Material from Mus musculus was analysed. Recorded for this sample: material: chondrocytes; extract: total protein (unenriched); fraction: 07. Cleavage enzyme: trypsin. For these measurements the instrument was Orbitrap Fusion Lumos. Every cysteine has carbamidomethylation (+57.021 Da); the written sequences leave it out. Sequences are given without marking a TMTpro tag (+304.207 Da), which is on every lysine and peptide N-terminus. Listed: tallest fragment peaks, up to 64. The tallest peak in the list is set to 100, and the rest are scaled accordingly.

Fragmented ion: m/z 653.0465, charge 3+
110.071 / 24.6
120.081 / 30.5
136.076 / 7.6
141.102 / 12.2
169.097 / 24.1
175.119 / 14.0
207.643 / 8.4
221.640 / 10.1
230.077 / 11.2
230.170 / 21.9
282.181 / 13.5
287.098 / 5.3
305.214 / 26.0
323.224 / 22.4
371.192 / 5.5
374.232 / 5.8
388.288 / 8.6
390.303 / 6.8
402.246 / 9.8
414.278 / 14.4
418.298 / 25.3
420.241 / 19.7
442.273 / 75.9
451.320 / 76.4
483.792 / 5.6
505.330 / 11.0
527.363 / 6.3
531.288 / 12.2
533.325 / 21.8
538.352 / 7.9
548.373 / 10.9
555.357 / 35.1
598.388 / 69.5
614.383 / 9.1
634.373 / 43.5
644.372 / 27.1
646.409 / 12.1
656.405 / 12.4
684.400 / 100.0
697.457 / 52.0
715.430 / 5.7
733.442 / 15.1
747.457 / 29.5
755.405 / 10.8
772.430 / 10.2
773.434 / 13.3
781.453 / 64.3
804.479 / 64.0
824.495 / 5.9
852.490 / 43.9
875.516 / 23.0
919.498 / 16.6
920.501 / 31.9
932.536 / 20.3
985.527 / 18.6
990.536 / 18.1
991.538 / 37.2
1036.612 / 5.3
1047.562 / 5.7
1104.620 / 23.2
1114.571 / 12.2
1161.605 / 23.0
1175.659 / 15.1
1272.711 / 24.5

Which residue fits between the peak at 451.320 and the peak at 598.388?
They sit 147.068 apart, and that matches phenylalanine (F) (residue mass 147.068).

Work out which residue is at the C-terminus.
The residue is lysine (K).

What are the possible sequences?
ISELGAGN(deam)GGVVFK
Confidence in the match: firm

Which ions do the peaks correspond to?
  120.081 imm(F)
  230.077 int GN(deam)G
  287.098 int GN(deam)GG
  305.214 tag ion
  371.192 int ELGA
  390.303 a1
  418.298 b1
  451.320 y1
  505.330 b2
  598.388 y2
  634.373 b3
  697.457 y3
  747.457 b4
  804.479 b5
  875.516 b6
  932.536 b7
  1047.562 b8
  1161.605 b10

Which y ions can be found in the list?
y1, y2 and y3.

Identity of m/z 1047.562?
At m/z 1047.562 the ion is b8, which denotes the first 8 residues (ISELGAGN), charge 1+.